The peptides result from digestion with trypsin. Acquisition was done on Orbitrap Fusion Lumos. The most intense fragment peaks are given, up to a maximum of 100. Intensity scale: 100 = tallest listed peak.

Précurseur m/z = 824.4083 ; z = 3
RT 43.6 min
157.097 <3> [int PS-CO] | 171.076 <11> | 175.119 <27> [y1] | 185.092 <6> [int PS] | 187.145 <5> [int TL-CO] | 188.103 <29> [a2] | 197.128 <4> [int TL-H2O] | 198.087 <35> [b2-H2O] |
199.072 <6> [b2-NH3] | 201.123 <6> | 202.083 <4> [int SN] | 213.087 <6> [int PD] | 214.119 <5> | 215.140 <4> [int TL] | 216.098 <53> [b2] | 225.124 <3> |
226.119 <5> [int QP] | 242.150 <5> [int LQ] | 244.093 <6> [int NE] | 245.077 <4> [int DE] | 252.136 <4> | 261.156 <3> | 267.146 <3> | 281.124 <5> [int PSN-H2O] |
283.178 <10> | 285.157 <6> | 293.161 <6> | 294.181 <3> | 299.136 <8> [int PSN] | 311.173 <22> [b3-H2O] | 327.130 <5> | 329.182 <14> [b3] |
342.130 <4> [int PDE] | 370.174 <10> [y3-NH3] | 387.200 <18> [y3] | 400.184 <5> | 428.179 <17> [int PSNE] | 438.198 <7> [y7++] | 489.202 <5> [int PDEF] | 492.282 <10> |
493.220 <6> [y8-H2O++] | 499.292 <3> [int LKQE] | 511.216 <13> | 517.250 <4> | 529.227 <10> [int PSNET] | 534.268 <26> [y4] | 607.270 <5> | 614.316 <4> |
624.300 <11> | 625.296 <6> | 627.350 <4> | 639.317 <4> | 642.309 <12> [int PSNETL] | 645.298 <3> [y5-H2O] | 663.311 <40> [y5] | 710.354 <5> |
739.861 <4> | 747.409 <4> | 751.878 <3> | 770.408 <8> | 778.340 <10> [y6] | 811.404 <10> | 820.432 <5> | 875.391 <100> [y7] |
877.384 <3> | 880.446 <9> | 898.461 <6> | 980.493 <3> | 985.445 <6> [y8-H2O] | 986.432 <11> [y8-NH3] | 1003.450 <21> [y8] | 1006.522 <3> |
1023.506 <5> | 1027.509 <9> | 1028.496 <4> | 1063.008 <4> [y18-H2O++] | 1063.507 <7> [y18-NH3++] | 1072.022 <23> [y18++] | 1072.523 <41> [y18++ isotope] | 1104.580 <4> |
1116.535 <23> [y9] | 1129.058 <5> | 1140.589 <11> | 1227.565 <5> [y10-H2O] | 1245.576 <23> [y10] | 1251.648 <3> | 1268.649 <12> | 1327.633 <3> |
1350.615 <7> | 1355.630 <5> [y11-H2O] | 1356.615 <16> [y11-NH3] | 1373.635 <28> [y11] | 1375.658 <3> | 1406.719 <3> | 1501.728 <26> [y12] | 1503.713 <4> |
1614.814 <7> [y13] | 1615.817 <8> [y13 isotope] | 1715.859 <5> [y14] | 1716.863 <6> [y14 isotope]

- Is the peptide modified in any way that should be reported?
  None.

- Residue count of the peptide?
  It has 21 residues.

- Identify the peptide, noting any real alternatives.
  NTLPSNETLKQELQPDEFPDR 99%

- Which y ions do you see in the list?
  y1, y3, y4, y5, y6, y7, y8, y9, y10, y11, y12, y13, y14 and y18.